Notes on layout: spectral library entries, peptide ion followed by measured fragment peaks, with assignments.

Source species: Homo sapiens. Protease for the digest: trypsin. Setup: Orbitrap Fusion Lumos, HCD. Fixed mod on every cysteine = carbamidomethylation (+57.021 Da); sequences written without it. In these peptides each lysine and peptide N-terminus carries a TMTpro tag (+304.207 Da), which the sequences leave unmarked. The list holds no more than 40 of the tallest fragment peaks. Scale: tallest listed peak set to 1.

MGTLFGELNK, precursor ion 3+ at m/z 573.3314
120.081		0.92 "imm(F)"
170.044		0.08
178.406		1.00
178.412		0.10
187.071		0.10 "GE internal"
230.113		0.08
230.170		0.08
279.170		0.08
305.214		0.22 "cleaved tag"
334.139		0.12 "FGE internal"
388.287		0.22
436.254		0.16 "b1"
451.319		0.55 "y1"
493.276		0.07 "b2"
548.335		0.12 "y2-NH3"
565.362		0.80 "y2"
576.314		0.19 "b3-H2O"
592.325		0.27
594.325		0.65 "b3"
603.888		0.17
615.377		0.10
633.389		0.10
660.430		0.08
678.446		0.20 "y3"
679.413		0.11 "a4"
689.397		0.10 "b4-H2O"
705.410		0.22
706.412		0.22
707.408		0.94 "b4"
774.431		0.08
775.433		0.12
776.436		0.13
780.456		0.09
854.474		0.15 "b5"
864.512		0.08 "y5"
867.442		0.15
911.497		0.19 "b6"
1012.544		0.08 "a7"
1040.538		0.22 "b7"
1041.542		0.22 "b7+i"
P(correct): 99%

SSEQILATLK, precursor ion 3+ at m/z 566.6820
159.091		0.08
178.404		0.54
178.411		0.33
187.144		0.08
197.128		0.04
199.071		0.04
230.169		0.04
268.165		0.05
279.133		0.25
286.653		0.04
295.658		0.03
304.664		0.03
305.214		0.08 "cleaved tag"
350.683		0.04
368.693		0.07
392.246		0.15 "b1"
425.235		0.10
451.320		0.77 "y1"
461.267		0.06 "b2-H2O"
479.278		0.11 "b2"
539.314		0.10
564.404		0.24 "y2"
580.325		0.03 "a3"
608.321		0.29 "b3"
625.348		0.05
665.452		0.24 "y3"
697.400		0.04
705.411		0.06
708.385		0.07 "a4"
718.479		0.08 "y4-H2O"
725.396		0.06
726.398		0.07
736.380		1.00 "b4"
736.488		0.21 "y4"
782.400		0.04
821.469		0.06 "a5"
849.464		0.40 "b5"
849.572		0.06 "y5"
854.456		0.10
962.549		0.04 "b6"
P(correct): 99%

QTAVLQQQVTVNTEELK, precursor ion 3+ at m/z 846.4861
173.128		0.02
178.399		0.03
178.402		0.05
178.408		1.00
227.200		0.02
242.149		0.02
257.124		0.03
311.171		0.02
352.717		0.02
368.155		0.02
409.259		0.01
409.761		0.01
451.320		0.09 "y1"
498.750		0.02
508.339		0.02
534.270		0.03
564.404		0.04 "y2"
601.347		0.02
605.358		0.07 "b3"
626.332		0.02
693.447		0.03 "y3"
704.426		0.13 "b4"
817.510		0.09 "b5"
822.489		0.03 "y4"
923.535		0.02 "y5"
929.179		0.02
945.568		0.06 "b6"
996.494		0.02
1020.562		0.02 "y6-NH3"
1037.579		0.04 "y6"
1073.627		0.03 "b7"
1136.647		0.02 "y7"
1202.687		0.01
1237.697		0.02 "y8"
1238.698		0.02 "y8+i"
1821.200		0.04
1888.802		0.02
1889.466		0.01
1890.222		0.02
1891.536		0.02
P(correct): 99%